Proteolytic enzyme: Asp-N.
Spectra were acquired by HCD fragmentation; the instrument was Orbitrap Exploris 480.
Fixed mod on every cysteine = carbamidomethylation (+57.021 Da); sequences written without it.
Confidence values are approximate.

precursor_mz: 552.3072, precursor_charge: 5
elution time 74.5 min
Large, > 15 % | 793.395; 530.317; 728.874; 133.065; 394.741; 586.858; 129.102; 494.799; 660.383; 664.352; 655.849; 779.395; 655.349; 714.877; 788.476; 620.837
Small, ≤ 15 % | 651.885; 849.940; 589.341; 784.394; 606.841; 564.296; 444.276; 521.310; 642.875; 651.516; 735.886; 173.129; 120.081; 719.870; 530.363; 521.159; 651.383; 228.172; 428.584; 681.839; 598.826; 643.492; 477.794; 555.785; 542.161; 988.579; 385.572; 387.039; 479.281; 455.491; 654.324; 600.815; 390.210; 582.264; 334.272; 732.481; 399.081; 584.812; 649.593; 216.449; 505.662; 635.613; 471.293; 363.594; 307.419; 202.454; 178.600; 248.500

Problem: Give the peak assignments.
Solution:
y3 +QRS 390.210
y5 +AK 589.341
y6 +A 660.383
y7 +K 788.476
y7++ 394.741
y8++ +V 444.276
y9++ +T 494.799
y10++ +A 530.317
y11++ +L 586.858
y12++ +E 651.383
b9++ 564.296
b10++ +L 620.837
b11++ +S 664.352
b12++ +E 728.874
b13++ +E 793.395
b14++ +L 849.940
y10-H2O++ 521.310
y12-NH3++ 642.875
b9-NH3++ 555.785
b11-H2O++ 655.349
b12-H2O++ 719.870
b13-H2O++ 784.394
int. VK 228.172
b11-H2O++ M+1 655.849

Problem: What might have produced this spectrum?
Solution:
- DNLERERITLSEELATVKAAKQRS, probability 90%

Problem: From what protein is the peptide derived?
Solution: Rho-associated protein kinase let-502 (LOC113493196, A0A7E5VF05), residues 593 to 616.

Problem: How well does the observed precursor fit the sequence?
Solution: We calculate m/z 552.3029, so the error is +7.8 ppm.